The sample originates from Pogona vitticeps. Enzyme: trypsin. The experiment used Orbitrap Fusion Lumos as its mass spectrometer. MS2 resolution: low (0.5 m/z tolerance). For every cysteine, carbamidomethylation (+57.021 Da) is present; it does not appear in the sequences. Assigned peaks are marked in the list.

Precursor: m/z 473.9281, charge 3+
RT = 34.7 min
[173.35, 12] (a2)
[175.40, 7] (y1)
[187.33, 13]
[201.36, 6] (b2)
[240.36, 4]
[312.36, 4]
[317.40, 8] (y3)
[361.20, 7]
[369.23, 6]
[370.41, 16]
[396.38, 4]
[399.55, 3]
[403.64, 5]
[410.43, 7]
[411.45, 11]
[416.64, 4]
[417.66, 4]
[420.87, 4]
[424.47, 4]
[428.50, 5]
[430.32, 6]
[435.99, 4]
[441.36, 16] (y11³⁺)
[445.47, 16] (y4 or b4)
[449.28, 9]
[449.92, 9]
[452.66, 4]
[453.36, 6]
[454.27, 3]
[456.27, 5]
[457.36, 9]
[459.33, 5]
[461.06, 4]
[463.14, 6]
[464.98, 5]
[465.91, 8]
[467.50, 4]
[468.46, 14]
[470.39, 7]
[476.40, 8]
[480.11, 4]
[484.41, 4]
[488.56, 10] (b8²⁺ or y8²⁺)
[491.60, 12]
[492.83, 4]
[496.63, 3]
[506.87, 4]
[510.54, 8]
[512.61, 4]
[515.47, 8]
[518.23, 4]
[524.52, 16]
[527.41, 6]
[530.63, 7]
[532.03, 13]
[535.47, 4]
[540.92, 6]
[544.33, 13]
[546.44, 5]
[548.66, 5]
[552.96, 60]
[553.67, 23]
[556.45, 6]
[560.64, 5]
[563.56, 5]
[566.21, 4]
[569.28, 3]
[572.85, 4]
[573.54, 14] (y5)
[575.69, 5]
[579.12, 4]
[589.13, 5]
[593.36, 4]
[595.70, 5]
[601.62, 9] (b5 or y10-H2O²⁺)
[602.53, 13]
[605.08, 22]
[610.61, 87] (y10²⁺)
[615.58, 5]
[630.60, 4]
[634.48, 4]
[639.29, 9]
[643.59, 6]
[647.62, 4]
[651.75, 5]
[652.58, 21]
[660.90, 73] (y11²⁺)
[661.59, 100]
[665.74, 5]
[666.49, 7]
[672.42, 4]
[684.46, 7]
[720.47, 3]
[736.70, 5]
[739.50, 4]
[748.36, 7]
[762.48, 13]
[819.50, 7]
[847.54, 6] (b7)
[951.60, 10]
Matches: {"VTDERFVQKAAR": "very strong, 99%"}
Modified residues: none; Precursor error: -0.4 ppm; Cleavages seen: 5 of 11; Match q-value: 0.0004; Source protein: Protein phosphatase 1E (PPM1E, A0ABM5ENE6); Residues: 351-362